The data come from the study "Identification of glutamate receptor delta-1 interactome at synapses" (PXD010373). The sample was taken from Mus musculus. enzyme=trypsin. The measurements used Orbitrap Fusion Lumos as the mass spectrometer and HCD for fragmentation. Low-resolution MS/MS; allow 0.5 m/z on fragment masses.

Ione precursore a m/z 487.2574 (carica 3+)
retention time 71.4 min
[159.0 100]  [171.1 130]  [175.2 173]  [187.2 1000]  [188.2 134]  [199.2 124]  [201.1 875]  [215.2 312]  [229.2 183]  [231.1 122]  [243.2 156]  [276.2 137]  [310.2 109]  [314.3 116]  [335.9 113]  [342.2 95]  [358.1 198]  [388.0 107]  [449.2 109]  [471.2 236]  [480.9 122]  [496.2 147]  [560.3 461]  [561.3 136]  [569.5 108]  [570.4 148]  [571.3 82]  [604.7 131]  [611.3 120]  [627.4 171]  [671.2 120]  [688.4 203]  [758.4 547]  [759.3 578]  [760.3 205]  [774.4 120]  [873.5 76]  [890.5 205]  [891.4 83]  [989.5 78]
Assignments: 175.2 (y1 +R), 276.2 (y2 +T), 560.3 (y5 +ANV), 688.4 (y6 +Q), 759.3 (y7 +A), 890.5 (y8 +M), 989.5 (y9 +V), 229.2 (b2 +DI), 358.1 (b3 +E), 471.2 (b4 +L), 570.4 (b5 +V), 873.5 (y8-NH3), 342.2 (b6-H2O^2), 201.1 (a2), 561.3 (y5 M+1), 760.3 (y7 M+1), 891.4 (y8 M+1)
Rank 1: DIELVMAQANVTR (99%)
Formula: C61H106N18O21S | Precursor mass error: +0.2 ppm | Bond coverage: 9 of 12 | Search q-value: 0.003 | Source protein: NAC-alpha domain-containing protein 1 (Nacad, Q5SWP3) | Position in protein: 1469-1481 | Taxon: Mus musculus | Stretches of unproven order: D1-I2, A9-V11